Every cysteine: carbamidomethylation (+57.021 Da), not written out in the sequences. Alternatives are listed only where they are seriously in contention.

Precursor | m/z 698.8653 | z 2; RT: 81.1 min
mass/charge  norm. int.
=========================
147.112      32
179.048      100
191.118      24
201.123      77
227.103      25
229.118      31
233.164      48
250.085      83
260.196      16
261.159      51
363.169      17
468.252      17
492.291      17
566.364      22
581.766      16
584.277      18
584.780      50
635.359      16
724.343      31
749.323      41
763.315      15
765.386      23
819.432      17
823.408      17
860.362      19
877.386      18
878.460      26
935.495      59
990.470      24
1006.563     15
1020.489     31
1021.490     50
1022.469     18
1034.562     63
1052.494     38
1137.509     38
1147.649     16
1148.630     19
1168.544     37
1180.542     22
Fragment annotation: 179.05: y1, 250.09: y2, 363.17: y3, 492.29: b5, 765.39: b8, 935.50: b10, 468.25: b10(2+), 1034.56: b11, 1147.65: b12, 1006.56: a11
Rank 1: VAHALSEGLGVIAC 99%
Modifications: only the fixed ones
Molecular formula: C60H101N17O19S
Mass error: -1.4 ppm
Backbone bonds with an ion: 6 of 13
Neutral mass: 1395.716 Da
Stretches of unproven order: V1-L5, S6-G8, L9-G10

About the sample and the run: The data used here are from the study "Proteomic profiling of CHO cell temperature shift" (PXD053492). The analysed material came from Cricetulus griseus. Peptides were generated by digestion with trypsin. Instrument and fragmentation method: Orbitrap Eclipse, HCD.